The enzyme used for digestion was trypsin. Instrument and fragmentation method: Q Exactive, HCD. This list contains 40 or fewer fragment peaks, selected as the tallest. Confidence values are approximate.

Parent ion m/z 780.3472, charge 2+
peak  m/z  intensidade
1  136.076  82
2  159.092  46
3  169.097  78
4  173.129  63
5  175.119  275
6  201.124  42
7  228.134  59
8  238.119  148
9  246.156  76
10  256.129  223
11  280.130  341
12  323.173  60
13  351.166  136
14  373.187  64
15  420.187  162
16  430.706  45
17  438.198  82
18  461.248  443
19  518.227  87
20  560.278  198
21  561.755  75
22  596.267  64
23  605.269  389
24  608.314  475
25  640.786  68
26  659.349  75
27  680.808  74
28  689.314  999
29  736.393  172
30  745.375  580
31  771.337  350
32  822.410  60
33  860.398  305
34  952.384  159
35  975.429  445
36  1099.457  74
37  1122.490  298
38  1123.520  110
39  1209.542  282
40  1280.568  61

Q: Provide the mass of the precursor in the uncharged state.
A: 1558.680 Da, from (m/z − 1.00728) × 2.

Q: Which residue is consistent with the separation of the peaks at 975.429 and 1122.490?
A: Delta = 147.061; match: phenylalanine (F) (residue mass 147.068).

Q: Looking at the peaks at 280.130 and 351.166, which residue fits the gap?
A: The separation is 71.036, consistent with alanine (A) at residue mass 71.037.

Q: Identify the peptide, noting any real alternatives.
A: {"[Gln->pyro-Glu]-QAPASFDDHFSQAR": "secure"}

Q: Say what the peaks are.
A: 169.097 is int AP, 175.119 is y1, 238.119 is int PAS-H2O, 246.156 is y2, 256.129 is int PAS, 280.130 is b3, 323.173 is a4, 351.166 is b4, 420.187 is b5-H2O, 430.706 is y7++, 438.198 is b5, 461.248 is y4, 518.227 is int PASFD, 561.755 is y9++, 596.267 is y10-H2O++, 605.269 is y10++, 608.314 is y5, 640.786 is y11++, 680.808 is y12-NH3++, 689.314 is y12++, 745.375 is y6, 771.337 is prec-H2O++, 860.398 is y7, 952.384 is b9, 975.429 is y8, 1099.457 is b10, 1122.490 is y9, 1209.542 is y10, 1280.568 is y11

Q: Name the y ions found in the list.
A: y1, y2, y4, y5, y6, y7, y8, y9, y10, y11 and y12.

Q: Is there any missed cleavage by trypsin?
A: There are none.

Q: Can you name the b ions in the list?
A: b3, b4, b5, b9 and b10.